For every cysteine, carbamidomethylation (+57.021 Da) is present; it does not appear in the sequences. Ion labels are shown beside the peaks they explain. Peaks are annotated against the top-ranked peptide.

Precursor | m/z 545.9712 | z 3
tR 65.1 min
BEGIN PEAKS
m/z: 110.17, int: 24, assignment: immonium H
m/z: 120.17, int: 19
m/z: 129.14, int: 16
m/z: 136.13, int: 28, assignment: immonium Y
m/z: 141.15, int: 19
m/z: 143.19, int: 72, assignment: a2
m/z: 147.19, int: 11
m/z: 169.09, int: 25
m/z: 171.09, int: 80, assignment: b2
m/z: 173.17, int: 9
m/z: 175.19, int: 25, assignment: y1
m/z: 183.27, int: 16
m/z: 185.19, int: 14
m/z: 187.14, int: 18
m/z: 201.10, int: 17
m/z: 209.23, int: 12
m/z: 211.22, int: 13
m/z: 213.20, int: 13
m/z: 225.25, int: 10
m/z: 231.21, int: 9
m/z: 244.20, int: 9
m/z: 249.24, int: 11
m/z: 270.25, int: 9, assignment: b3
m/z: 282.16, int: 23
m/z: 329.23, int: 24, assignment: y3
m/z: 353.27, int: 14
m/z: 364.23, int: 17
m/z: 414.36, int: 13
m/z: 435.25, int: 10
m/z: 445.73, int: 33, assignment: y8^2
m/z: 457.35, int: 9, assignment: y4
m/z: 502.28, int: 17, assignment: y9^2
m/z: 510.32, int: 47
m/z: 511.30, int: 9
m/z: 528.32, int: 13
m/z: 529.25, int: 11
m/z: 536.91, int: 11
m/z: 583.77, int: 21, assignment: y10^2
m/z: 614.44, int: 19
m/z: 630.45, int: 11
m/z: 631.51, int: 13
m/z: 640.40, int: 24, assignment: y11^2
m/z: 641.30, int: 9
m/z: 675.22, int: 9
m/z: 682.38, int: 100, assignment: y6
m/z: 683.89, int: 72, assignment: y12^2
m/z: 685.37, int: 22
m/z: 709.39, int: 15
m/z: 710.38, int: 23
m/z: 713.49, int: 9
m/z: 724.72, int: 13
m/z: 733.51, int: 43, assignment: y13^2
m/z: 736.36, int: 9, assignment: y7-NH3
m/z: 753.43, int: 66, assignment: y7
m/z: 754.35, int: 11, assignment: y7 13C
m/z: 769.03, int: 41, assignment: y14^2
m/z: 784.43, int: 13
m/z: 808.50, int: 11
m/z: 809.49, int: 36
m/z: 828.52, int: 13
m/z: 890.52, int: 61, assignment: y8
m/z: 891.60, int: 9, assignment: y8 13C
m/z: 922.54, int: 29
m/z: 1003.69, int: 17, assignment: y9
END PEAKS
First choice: VAVSLYLHAPQQPGR
Posterior probability: 99%
Elemental formula: C74H118N22O20; Precursor error: +1.5 ppm; Bonds covered: 12 of 14; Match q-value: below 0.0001; Neutral mass: 1634.892 Da

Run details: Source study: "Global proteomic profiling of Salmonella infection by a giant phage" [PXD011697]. Sample origin: Salmonella phage SPN3US. Conditions of this sample: material: cells; medium: M9CA medium with glucose. Proteins were proteolysed with trypsin. MS instrument: Orbitrap Fusion Lumos. Fragments were measured at unit resolution, so match them within 0.5 m/z.